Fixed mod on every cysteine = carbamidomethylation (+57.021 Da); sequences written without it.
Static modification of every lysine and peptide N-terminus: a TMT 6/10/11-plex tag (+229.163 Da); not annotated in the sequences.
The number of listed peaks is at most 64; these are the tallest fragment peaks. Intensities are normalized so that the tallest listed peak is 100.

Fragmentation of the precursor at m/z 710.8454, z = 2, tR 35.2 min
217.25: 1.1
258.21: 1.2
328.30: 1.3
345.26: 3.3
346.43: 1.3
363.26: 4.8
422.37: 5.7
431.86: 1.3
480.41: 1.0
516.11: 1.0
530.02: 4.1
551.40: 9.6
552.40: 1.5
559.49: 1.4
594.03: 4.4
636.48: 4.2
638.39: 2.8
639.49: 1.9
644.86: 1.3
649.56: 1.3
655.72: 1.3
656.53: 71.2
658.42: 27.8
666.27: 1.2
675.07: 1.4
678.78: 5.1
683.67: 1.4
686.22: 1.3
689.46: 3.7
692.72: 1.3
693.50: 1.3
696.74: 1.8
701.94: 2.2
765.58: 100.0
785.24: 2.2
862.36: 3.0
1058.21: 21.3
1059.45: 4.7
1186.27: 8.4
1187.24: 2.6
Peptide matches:
- ADGYEPPVQES, high
Molecular formula: C59[13C]4H94N13[15N]O23 | Error: +2.9 ppm | Intensity explained: 60% | Cleavages seen: 4 of 10 | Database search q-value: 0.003 | Protein match: Small ribosomal subunit protein eS1 (RPS3A, P61247) | Protein positions: 253-263 | Protein's organism: Homo sapiens | Precursor neutral mass: 1419.676 Da | Peptide ends: one end was not made by the enzyme | Residues the ladder does not order: A1-Y4, P7-V8, Q9-S11
Peaks accounted for: {"y3": 363.26, "y6": 656.53, "b4": 636.48, "b5": 765.58, "b6": 862.36, "y3-H2O": 345.26, "y6-H2O": 638.39, "precursor-H2O++": 701.94}

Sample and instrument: Organism: Homo sapiens. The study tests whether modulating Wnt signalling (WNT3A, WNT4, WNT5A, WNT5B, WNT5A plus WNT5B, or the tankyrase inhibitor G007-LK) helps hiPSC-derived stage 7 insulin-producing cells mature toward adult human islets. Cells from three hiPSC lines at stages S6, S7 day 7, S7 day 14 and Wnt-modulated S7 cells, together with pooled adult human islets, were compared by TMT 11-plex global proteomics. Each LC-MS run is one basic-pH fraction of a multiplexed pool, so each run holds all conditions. Recorded for this sample: run type: fraction series; material: hiPSC-derived pancreatic endocrine cells and adult pancreatic islets (mixed in TMT pool); extract: basic pH reversed-phase peptide fraction. The digest was prepared with trypsin. The instrument was Orbitrap Fusion, and the fragmentation method was CID. Fragment masses are of low resolution, good to about 0.5 m/z.